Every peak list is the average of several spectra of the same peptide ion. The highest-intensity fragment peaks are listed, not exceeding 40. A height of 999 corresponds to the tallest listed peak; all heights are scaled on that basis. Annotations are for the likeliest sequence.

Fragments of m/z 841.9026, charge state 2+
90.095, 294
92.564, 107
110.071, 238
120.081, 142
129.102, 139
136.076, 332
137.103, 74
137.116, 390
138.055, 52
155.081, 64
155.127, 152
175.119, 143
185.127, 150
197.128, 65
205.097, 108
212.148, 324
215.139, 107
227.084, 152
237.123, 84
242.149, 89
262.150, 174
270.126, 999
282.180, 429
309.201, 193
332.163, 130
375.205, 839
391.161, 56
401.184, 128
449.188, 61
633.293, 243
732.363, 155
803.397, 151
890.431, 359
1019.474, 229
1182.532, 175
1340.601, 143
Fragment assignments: {"y9": 890.431, "imm. Y": 136.076, "y6": 633.293, "y10": 1019.474, "y11": 1182.532, "y2": 262.150, "y7": 732.363, "y8": 803.397, "y13": 1340.601, "y1": 175.119, "b3": 242.149}
Rank 1: GALTGTYESAVGNAESR
Probability correct: 99%
Molecular formula: C69H111N21O28 | Residues the ladder does not order: G1-L3, G5-T6, G12-E15

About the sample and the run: Sample from Escherichia coli. The spectra were recorded with HCD fragmentation.